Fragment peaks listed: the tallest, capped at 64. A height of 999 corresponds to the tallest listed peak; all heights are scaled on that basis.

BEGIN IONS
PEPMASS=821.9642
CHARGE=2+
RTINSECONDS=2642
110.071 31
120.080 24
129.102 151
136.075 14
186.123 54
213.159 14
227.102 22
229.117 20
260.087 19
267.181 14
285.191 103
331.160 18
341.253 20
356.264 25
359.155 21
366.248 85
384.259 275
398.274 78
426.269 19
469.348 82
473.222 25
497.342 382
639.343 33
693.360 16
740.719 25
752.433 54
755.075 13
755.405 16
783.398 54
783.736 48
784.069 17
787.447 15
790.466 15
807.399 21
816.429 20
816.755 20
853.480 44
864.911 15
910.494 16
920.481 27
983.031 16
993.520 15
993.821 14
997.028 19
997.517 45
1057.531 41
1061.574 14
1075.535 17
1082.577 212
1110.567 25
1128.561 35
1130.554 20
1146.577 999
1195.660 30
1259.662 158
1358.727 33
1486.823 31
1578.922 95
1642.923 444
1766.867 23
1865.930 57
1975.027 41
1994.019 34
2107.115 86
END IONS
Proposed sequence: VGKVIPELNGKLTGM(+15.99)A 90%
Modified residues: oxidation on M15
Monoisotopic mass: 1641.9124 Da
Mass error: +0.9 ppm
Bond coverage: 7 of 15
Protein: Glyceraldehyde-3-phosphate dehydrogenase (GAPDH, P10096)
Position in protein: 215-230
Species: Bos taurus
Annotated peaks: 1146.577 is y11; 497.342 is b5; 384.259 is b4; 1082.577 is y11-CH4SO; 1259.662 is y12; 129.102 is a2; 285.191 is b3; 366.248 is b4-H2O; 469.348 is a5; 398.274 is internal GKVI; 186.123 is internal GK; 1128.561 is y11-H2O; 1358.727 is y13; 639.343 is internal PELNGK; 1486.823 is y14; 1195.660 is y12-CH4SO; 920.481 is y9; 356.264 is a4; 227.102 is internal PE; 807.399 is y8; 341.253 is internal KVI; 331.160 is y4-CH4SO; 693.360 is y7; 213.159 is internal VI; 267.181 is b3-H2O

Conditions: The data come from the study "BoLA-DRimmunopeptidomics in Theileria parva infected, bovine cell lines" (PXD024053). Source organism: Bos taurus. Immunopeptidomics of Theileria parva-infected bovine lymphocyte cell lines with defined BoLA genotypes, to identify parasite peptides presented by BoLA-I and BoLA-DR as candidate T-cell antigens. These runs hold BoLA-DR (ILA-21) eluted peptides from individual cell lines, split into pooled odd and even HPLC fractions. No protease digestion was performed before the peptides were measured.